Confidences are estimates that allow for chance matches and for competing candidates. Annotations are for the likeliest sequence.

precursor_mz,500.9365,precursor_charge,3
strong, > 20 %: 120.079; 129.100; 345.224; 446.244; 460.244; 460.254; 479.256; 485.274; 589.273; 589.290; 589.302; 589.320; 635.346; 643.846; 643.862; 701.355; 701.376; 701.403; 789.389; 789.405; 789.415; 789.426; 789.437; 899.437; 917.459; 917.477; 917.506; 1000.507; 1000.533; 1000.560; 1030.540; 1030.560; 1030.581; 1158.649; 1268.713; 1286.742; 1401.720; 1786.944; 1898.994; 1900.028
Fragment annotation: 345.224 is y(3) | 460.254 is y(4) | 485.274 is internal DQKI | 589.290 is y(5) | 635.346 is y(11)-NH3++ | 643.862 is y(11)++ | 701.376 is y(12)++ | 789.415 is y(7) | 917.477 is y(8) | 1030.560 is y(9) | 1158.649 is y(10) | 1268.713 is y(11)-H2O | 1401.720 is y(12)
Ranking:
* VDQKIQSLEDRLG 99%
Mods: none; Calculated mass: 1499.7944 Da; Intensity explained: 40%; Bonds covered: 9 of 12; Protein match: EMILIN-2 (EMILIN2, Q9BXX0); Position in protein: 490-502; Species: Homo sapiens; Residues whose order the peaks leave open: S7-L8, R11-G13

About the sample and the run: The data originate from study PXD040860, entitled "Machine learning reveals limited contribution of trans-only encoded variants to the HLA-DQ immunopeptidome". Sample: Homo sapiens. The sample: run type: fraction series; strain: IHW09060; material: HLA-homozygous B lymphoblastoid cells; medium: RPMI with 15% fetal bovine serum and sodium pyruvate; extract: HLA-DQ-bound peptides (SPVL3 antibody affinity eluate); fraction: RP-HPLC fraction 20. Data were acquired on peptides that had not been treated with a protease. Instrument for these spectra: TripleTOF 5600.